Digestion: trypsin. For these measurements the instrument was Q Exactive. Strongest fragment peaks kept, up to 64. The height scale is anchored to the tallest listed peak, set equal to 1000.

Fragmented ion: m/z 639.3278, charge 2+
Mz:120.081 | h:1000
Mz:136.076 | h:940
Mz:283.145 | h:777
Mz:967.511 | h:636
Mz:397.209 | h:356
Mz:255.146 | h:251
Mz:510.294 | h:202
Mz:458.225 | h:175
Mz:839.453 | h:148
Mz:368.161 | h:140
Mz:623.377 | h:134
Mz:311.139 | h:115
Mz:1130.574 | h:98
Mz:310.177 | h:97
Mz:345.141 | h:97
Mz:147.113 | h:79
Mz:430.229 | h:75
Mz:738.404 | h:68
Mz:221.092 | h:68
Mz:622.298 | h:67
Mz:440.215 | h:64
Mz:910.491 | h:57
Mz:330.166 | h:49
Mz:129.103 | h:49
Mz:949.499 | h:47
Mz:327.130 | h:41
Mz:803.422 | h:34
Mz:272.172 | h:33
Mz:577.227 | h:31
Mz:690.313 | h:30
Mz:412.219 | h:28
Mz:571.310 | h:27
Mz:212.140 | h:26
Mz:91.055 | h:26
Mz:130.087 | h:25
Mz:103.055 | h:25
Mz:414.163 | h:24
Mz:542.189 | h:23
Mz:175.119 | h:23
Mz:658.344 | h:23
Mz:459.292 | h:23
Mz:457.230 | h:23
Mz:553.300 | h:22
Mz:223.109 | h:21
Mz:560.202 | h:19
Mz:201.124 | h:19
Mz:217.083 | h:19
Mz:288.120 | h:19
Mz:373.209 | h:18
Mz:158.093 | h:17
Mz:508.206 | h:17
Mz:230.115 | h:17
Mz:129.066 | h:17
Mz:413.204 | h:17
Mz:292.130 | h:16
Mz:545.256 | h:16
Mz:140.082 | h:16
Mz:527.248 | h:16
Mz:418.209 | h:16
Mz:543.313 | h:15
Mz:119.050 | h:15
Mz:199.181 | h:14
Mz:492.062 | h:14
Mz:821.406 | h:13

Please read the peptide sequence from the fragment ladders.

Neutral precursor mass: 1276.641 Da, from m/z 639.3278 at charge 2+.

The y-ion series, read from the C-terminus, with a start of 19.018 (water plus a proton):
y1 147.113: +128.095 = K
y2 310.177: +163.064 = Y
y3 397.209: +87.032 = S
y4 510.294: +113.085 = L/I
y5 623.377: +113.083 = L/I
y6 738.404: +115.027 = D
y7 839.453: +101.049 = T
y8 910.491: +71.038 = A
y9 967.511: +57.020 = G
y10 1130.574: +163.063 = Y
From the final y ion to the full peptide (MH+): 147.07 = F

b ions read from the N-terminal end; the starting point is a proton (1.007):
b2 311.139: +310.132 = possibly F + Y (order not shown)
b3 368.161: +57.022 = G

The peptide in the match is FYGATDIISYK, at 1276.634 Da by calculation. Telling L from I takes more than these masses.

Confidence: confident, 99%
Marked peaks:
120.081,immonium F
129.066,int. GA
129.103,y1-H2O
130.087,y1-NH3
136.076,immonium Y
147.113,y1
201.124,int. IS
217.083,int. TD
221.092,int. YG
230.115,int. GAT
283.145,a2
288.120,int. ATD
292.130,int. YGA
310.177,y2
311.139,b2
330.166,int. TDI
345.141,int. GATD
368.161,b3
397.209,y3
510.294,y4
623.377,y5
738.404,y6
839.453,y7
910.491,y8
949.499,y9-H2O
967.511,y9
1130.574,y10